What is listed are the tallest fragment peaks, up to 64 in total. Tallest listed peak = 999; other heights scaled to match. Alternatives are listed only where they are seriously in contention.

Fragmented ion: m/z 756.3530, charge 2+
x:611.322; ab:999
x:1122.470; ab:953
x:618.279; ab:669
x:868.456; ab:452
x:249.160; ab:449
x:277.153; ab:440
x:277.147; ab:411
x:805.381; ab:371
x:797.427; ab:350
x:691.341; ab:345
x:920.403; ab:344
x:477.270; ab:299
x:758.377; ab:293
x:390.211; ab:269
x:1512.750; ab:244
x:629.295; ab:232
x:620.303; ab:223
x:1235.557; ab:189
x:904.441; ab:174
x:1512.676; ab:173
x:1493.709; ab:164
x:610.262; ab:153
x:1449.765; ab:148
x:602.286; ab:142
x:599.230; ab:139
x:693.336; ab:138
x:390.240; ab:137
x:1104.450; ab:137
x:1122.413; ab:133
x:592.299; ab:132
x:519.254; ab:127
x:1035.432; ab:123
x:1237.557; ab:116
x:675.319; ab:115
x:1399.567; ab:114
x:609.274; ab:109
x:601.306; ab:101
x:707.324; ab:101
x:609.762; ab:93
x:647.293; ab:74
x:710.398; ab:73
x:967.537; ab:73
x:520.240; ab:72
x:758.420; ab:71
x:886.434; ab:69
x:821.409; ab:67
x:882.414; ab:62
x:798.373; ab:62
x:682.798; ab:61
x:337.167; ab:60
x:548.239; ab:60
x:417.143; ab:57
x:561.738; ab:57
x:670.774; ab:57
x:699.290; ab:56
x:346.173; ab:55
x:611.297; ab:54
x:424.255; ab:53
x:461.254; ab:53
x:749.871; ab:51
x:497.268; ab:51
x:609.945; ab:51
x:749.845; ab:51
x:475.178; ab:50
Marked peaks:
249.160 → a2
277.153 → b2
337.167 → y6-H2O++
346.173 → y6++
390.211 → y3
390.240 → b3
477.270 → b4
519.254 → y4
561.738 → y10++
592.299 → b5
602.286 → y5-H2O
609.274 → y11-H2O++
609.762 → y11-NH3++
618.279 → y11++
620.303 → y5
691.341 → y6
707.324 → b6
805.381 → y7
920.403 → y8
1035.432 → y9
1104.450 → y10-H2O
1122.470 → y10
1235.557 → y11
Peptide: YLISDDNATESQR
Posterior probability: 99%
PTMs: none
Elemental formula: C62H98N18O26
Precursor mass error: +1.0 ppm
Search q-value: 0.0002
Protein's organism: Caulobacter vibrioides
Observed mass: 1510.691 Da
Cleavage: one end was not made by the enzyme
Order taken from the database: Y1-L2, S11-R13

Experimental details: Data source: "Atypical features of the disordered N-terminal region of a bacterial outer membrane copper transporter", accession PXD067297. Sample species: Caulobacter vibrioides NA1000. Experimental condition: strain: NA1000; medium: PYE. Proteins were proteolysed with trypsin. Spectrometer: timsTOF Pro.